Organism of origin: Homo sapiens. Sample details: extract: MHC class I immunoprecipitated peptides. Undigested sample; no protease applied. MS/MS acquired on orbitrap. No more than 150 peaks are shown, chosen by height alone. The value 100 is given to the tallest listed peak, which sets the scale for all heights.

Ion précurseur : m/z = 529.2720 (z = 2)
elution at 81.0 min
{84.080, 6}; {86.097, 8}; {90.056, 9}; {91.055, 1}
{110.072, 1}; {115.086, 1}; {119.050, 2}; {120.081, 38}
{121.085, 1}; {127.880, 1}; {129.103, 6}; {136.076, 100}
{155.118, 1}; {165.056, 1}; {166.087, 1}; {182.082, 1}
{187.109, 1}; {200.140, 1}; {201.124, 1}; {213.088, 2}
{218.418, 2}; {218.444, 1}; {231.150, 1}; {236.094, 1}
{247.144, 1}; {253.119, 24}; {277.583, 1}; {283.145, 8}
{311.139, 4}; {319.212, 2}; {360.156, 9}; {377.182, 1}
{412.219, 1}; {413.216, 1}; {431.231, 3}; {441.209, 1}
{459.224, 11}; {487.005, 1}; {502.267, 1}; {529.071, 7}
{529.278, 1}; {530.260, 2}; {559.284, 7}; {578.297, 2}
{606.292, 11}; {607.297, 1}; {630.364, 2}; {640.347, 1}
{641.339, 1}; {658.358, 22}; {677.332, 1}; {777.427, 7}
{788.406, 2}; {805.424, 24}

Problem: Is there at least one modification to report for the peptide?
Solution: Negative.

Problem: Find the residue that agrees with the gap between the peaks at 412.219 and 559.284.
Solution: The observed gap, 147.065, agrees with the residue mass of phenylalanine (F), 147.068.

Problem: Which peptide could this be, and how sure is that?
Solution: KAPDFVFYA
P(correct): 99%
Runners-up: n/a

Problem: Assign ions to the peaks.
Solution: 136.076 [Imm-Y], 120.081 [Imm-F], 253.119 [y2], 805.424 [b7], 658.358 [b6], 606.292 [PDFVF internal], 459.224 [PDFV internal], 90.056 [y1], 360.156 [PDF internal], 283.145 [FY-CO internal], 559.284 [b5], 777.427 [a7], 84.080 [Imm-K-NH3], 311.139 [FY internal], 213.088 [PD internal], 630.364 [a6], 788.406 [b7-NH3], 247.144 [FV internal], 412.219 [b4], 641.339 [b6-NH3], 640.347 [b6-H2O], 200.140 [b2], 121.085 [Imm-F M+1], 607.297 [PDFVF internal M+1]

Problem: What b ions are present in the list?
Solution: b2, b4, b5, b6 and b7.

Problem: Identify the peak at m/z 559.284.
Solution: The ion b5 accounts for m/z 559.284: the first 5 residues (KAPDF), charge 1+.

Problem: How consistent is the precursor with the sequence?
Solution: That is an error of +1.3 ppm, since the calculated m/z is 529.2713.

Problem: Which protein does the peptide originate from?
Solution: Moesin (MSN, P26038), residues 263 to 271; number of other genes with the same peptide: 2.